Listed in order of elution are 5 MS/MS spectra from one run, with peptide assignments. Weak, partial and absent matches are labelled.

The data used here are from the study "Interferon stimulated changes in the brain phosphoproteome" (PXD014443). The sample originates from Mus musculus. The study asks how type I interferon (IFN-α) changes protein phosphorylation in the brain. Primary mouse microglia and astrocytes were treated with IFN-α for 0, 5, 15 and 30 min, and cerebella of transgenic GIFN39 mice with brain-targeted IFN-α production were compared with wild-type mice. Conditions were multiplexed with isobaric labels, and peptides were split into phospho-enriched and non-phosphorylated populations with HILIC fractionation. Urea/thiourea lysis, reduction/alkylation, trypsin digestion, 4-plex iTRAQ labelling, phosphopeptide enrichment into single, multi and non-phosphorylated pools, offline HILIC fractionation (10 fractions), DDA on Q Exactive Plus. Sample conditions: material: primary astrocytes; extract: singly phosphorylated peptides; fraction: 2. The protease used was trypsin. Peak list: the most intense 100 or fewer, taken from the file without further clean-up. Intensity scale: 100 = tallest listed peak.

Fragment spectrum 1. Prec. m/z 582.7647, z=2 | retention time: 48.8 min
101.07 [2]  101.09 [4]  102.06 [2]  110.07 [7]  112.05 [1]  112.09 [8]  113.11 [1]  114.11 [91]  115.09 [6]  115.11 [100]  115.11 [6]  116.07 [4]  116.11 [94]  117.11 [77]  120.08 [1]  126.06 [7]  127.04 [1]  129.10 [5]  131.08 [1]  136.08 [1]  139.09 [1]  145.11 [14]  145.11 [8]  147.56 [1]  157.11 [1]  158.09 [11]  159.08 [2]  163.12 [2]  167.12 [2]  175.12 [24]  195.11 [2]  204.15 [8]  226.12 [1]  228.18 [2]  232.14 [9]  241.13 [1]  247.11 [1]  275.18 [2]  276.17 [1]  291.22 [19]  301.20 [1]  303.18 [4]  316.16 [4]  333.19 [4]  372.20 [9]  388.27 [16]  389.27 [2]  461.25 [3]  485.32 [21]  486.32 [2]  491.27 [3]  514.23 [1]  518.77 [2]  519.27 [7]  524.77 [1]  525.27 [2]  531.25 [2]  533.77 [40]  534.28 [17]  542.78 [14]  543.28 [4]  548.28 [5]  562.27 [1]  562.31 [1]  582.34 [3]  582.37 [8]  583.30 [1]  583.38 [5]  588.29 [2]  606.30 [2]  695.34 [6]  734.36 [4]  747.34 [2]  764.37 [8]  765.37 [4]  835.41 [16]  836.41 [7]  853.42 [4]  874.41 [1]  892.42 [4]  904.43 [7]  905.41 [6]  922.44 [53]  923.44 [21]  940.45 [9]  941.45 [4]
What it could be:
  (itraq4)-SAS(ph)FSQGTR [very strong, 99%]
Labelled peaks: immonium Q 101.07, immonium R-NH3 112.09, reporter 114.11, reporter 115.11, reporter 115.11, reporter 116.11, reporter 117.11, immonium F 120.08, internal-GT-CO 131.08, tag ion 145.11, y1-H2O 157.11, y1-NH3 158.09, internal-GT 159.08, y1 175.12, a1 204.15, b1 232.14, a2 275.18, y2 276.17, b2 303.18, y3-NH3 316.16, y3 333.19, b3-H3PO4 372.20, y4 461.25, b4-H3PO4 519.27, y5-NH3 531.25, prec-H3PO4^2 533.77, prec-H3PO4^2+i 534.28, y5 548.28, b5-H3PO4 606.30, y6 695.34, b6-H3PO4 734.36, y7-H3PO4 764.37, y7-H3PO4+i 765.37, y8-H3PO4 835.41, y8-H3PO4+i 836.41, b8-H3PO4 892.42

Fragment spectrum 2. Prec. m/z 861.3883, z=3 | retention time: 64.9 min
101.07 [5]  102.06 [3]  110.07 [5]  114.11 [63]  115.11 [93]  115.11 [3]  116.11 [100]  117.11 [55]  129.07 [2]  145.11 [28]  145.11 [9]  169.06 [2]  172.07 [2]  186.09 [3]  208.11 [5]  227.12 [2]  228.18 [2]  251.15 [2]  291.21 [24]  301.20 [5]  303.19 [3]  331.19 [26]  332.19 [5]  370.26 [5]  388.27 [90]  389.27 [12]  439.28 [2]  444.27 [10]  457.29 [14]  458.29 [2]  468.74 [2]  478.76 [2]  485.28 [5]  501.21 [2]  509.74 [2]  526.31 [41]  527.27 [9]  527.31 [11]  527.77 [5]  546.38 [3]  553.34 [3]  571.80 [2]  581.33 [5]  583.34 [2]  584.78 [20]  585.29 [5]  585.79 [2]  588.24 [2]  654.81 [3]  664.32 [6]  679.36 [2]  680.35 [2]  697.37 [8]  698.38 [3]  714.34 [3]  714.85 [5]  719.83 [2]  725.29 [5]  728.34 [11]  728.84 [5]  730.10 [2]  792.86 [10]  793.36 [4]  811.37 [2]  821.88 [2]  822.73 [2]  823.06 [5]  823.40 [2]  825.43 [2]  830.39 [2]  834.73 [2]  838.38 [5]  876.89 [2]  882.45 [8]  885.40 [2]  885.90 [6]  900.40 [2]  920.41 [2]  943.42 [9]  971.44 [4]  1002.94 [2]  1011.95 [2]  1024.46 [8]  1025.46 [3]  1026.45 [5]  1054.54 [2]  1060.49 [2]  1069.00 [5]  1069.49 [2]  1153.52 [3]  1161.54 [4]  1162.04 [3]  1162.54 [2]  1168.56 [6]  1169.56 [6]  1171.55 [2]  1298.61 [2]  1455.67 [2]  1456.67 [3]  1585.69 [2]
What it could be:
  (itraq4)-WLHSGRGDDASEEGQNGSS(ph)PK(itraq4) [strong, 95%]
Labelled peaks: immonium Q 101.07, immonium E 102.06, immonium H 110.07, reporter 114.11, reporter 115.11, reporter 115.11, reporter 116.11, reporter 117.11, tag ion 145.11, internal-NG 172.07, internal-GQ 186.09, internal-LH 251.15, y1 291.21, a1 303.19, b1 331.19, b1+i 332.19, y2-H2O 370.26, y2 388.27, y2+i 389.27, b2 444.27, y3-H3PO4 457.29, y3-H3PO4+i 458.29, b8^2 527.27, b8^2+i 527.77, a3 553.34, b3 581.33, b9^2 584.78, b9^2+i 585.29, b9^2+2i 585.79, b11-H2O^2 654.81, b12-NH3^2 719.83, b12^2 728.34, b12^2+i 728.84, b13^2 792.86, b13^2+i 793.36, b15-NH3^2 876.89, b15^2 885.40, b9 1168.56, b9+i 1169.56, b12 1455.67, b12+i 1456.67

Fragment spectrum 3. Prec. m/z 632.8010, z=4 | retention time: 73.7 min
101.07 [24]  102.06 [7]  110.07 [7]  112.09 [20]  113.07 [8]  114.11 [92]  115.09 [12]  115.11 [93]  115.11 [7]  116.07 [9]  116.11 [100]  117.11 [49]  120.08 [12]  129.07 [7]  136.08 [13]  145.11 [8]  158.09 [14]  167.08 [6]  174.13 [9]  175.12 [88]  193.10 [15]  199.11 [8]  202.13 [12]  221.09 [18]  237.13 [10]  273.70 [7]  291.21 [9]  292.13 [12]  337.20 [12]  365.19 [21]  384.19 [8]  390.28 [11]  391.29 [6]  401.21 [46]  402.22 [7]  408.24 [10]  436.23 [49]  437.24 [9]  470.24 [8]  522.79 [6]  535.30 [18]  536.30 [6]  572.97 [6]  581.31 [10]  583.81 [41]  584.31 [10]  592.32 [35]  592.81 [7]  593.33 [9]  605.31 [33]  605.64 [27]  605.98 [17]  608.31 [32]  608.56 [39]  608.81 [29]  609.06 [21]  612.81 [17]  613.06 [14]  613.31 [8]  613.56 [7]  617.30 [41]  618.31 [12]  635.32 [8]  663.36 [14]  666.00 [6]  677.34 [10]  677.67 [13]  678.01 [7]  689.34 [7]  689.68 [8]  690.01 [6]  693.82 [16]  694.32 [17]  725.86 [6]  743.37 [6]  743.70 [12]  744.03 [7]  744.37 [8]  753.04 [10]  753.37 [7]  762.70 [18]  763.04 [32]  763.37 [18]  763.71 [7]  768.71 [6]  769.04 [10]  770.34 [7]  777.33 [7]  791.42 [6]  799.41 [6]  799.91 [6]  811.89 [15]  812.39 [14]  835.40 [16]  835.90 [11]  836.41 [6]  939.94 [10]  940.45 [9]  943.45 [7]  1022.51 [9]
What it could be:
  (itraq4)-GYAVGAQPRPSANREDFS(ph)PER [very strong, 99%]
Labelled peaks: immonium Q 101.07, immonium E 102.06, immonium R-NH3 112.09, reporter 114.11, reporter 115.11, reporter 115.11, reporter 116.11, reporter 117.11, immonium F 120.08, internal-GA 129.07, immonium Y 136.08, tag ion 145.11, y1-NH3 158.09, a1 174.13, y1 175.12, b1 202.13, a2 337.20, b2 365.19, y3-NH3 384.19, y3 401.21, y3+i 402.22, a3 408.24, b3 436.23, b3+i 437.24, y4-H3PO4 470.24, b9^2 522.79, b4 535.30, b4+i 536.30, b5 592.32, b5+i 593.33, b16^3 605.31, b16^3+i 605.64, b16^3+2i 605.98, prec-H3PO4^4 608.31, prec-H3PO4^4+i 608.56, prec-H3PO4^4+2i 608.81, prec-H3PO4^4+3i 609.06, y5-H3PO4 617.30, y5-H3PO4+i 618.31, b6 663.36, y12-H3PO4^2 693.82, y12-H3PO4^2+i 694.32, b7 791.42

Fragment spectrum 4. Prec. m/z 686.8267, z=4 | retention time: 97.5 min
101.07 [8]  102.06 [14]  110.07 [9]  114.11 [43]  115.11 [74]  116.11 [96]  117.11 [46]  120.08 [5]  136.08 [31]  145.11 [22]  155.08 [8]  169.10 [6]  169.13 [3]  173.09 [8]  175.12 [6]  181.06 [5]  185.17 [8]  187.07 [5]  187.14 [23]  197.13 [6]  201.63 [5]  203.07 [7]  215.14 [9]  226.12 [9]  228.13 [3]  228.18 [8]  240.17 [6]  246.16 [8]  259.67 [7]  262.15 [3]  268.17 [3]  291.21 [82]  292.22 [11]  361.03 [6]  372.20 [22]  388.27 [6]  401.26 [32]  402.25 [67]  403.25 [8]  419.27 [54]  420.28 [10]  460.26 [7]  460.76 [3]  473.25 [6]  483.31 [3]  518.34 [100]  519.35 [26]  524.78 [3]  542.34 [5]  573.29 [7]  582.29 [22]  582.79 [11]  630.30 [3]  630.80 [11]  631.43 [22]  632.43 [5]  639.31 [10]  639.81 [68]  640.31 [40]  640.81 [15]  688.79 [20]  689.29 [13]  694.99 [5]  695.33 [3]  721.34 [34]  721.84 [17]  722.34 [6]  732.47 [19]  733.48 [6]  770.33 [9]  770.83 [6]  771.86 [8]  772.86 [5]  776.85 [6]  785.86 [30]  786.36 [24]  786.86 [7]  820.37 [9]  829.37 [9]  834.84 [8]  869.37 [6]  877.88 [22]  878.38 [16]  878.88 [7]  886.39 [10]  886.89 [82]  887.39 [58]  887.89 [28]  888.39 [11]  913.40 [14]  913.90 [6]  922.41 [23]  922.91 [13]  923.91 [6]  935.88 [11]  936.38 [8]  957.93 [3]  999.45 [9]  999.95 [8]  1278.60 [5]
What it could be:
  (itraq4)-TGS(ph)TSSK(itraq4)EDDYESDAATIVQK(itraq4) [moderate, 75%]
  (itraq4)-TGSTS(ph)SK(itraq4)EDDYESDAATIVQK(itraq4) [very weak, 10%]
  (itraq4)-TGST(ph)SSK(itraq4)EDDYESDAATIVQK(itraq4) [very weak, 5%]
  (itraq4)-T(ph)GSTSSK(itraq4)EDDYESDAATIVQK(itraq4) [very weak, 5%]
The peaks do not settle the modification site.
Labelled peaks for the first candidate: immonium Q 101.07, immonium E 102.06, reporter 114.11, reporter 115.11, reporter 116.11, reporter 117.11, immonium Y 136.08, tag ion 145.11, internal-AT-H2O 155.08, internal-AT 173.09, internal-DA 187.07, internal-TI-CO 187.14, internal-TI-H2O 197.13, y2-NH3^2 201.63, internal-SD 203.07, internal-TI 215.14, internal-VQ 228.13, b1 246.16, y3^2 259.67, y1 291.21, y1+i 292.22, b3-H3PO4 372.20, y2-H2O 401.26, y2-NH3 402.25, y2-NH3+i 403.25, y2 419.27, y2+i 420.28, b7-H3PO4^2 460.26, b7-H3PO4^2+i 460.76, b4-H3PO4 473.25, y3 518.34, y3+i 519.35, b8-H3PO4^2 524.78, b9-H3PO4^2 582.29, b9-H3PO4^2+i 582.79, y4 631.43, y4+i 632.43, b10-H3PO4^2 639.81, b10-H3PO4^2+i 640.31, b10-H3PO4^2+2i 640.81, b10^2 688.79, b10^2+i 689.29, b11-H3PO4^2 721.34, b11-H3PO4^2+i 721.84, b11-H3PO4^2+2i 722.34, y5 732.47, y5+i 733.48, b11^2 770.33, b11^2+i 770.83, b12-H3PO4^2 785.86, b12-H3PO4^2+i 786.36, b12-H3PO4^2+2i 786.86, b13-H3PO4^2 829.37, b12^2 834.84, b14-H3PO4^2 886.89, b14-H3PO4^2+i 887.39, b14-H3PO4^2+2i 887.89, b14-H3PO4^2+3i 888.39, b15-H3PO4^2 922.41, b15-H3PO4^2+i 922.91, b14^2 935.88, b14^2+i 936.38, b16-H3PO4^2 957.93, b10-H3PO4 1278.60

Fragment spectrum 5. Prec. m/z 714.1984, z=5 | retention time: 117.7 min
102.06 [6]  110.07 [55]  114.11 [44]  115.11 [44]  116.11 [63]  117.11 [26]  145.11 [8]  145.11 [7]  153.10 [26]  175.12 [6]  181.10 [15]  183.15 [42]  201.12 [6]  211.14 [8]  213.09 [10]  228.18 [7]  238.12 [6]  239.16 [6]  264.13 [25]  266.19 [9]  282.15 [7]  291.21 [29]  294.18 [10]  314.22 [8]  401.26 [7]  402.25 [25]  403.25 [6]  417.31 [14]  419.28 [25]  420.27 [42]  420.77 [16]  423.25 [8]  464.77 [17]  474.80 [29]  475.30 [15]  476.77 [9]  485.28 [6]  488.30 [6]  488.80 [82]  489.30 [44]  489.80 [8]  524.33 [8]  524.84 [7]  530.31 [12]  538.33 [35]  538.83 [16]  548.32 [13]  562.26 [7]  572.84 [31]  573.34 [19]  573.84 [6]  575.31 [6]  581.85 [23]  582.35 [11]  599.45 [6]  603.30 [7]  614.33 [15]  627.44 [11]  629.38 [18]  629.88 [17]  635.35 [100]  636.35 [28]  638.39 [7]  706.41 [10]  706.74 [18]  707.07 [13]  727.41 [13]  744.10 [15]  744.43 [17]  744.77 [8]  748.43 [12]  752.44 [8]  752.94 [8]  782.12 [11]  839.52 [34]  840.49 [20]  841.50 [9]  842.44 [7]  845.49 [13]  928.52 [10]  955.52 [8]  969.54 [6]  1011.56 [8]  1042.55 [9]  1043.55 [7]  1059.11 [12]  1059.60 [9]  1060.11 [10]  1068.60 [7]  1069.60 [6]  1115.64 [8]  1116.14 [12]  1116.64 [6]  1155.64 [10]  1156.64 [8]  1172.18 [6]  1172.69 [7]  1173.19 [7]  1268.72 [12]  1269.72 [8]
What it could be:
  (itraq4)-K(itraq4)PLPDHVSIVEPK(itraq4)DEILPTT(ph)PISEQK(itraq4) [very strong, 98%]
Labelled peaks: immonium E 102.06, immonium H 110.07, reporter 114.11, reporter 115.11, reporter 116.11, reporter 117.11, tag ion 145.11, internal-PL-CO 183.15, internal-SI 201.12, internal-PL 211.14, internal-PD 213.09, y1 291.21, b3^2 314.22, y2-H2O 401.26, y2-NH3 402.25, y2-NH3+i 403.25, b1 417.31, y2 419.28, b5^2 420.27, b5^2+i 420.77, y6^2 423.25, y7-H3PO4^2 464.77, internal-PK(itraq4)D 485.28, b6^2 488.80, b6^2+i 489.30, b6^2+2i 489.80, y3-H2O 530.31, b7^2 538.33, b7^2+i 538.83, y3 548.32, b8-H2O^2 572.84, b8-H2O^2+i 573.34, b8-H2O^2+2i 573.84, b8^2 581.85, b8^2+i 582.35, a3 599.45, internal-EPK(itraq4)D 614.33, b3 627.44, b9-H2O^2 629.38, b9-H2O^2+i 629.88, y4 635.35, y4+i 636.35, b9^2 638.39, b15^3 706.41, b15^3+i 706.74, b15^3+2i 707.07, internal-PK(itraq4)DEI 727.41, b16^3 744.10, b16^3+i 744.43, b16^3+2i 744.77, y5 748.43, b11^2 752.44, b11^2+i 752.94, b5 839.52, internal-PK(itraq4)DEIL 840.49, internal-PK(itraq4)DEIL+i 841.50, y6 845.49, y7-H3PO4 928.52, b15^2 1059.11, b16^2 1115.64, b16^2+i 1116.14, b16^2+2i 1116.64, b17^2 1172.18, b17^2+i 1172.69, b17^2+2i 1173.19